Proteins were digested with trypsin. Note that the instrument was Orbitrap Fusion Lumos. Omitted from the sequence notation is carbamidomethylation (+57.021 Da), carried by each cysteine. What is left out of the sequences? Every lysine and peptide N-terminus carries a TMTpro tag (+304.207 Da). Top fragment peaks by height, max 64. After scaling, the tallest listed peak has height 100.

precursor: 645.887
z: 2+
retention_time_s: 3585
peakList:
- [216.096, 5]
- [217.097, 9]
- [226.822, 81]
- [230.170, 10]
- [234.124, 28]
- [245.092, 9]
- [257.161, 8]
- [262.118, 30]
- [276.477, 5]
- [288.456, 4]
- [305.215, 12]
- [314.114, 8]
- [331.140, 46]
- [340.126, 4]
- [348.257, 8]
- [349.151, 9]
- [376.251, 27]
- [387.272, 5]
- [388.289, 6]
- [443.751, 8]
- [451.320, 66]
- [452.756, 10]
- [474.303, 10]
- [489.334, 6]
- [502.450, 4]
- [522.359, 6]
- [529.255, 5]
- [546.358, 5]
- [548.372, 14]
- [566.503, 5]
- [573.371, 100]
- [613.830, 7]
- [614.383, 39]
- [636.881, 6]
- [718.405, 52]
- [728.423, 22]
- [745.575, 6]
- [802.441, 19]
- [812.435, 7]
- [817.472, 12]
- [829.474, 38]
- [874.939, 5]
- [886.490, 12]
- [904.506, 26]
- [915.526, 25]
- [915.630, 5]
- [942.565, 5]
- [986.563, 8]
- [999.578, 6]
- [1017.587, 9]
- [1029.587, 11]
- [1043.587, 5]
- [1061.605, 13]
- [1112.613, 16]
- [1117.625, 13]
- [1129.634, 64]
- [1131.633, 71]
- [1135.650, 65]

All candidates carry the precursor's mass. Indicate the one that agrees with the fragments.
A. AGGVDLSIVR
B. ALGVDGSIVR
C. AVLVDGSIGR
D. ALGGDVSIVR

Option D, ALGGDVSIVR.

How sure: 99%
What each peak is: 257.161 = y2-NH3, 305.215 = cleaved tag, 348.257 = a1, 376.251 = b1, 387.272 = y3, 474.303 = y4, 489.334 = b2, 546.358 = b3, 573.371 = y5, 636.881 = p-H2O++, 718.405 = b5, 802.441 = y8, 817.472 = b6, 886.490 = b7-H2O, 904.506 = b7, 915.526 = y9, 999.578 = b8-H2O, 1017.587 = b8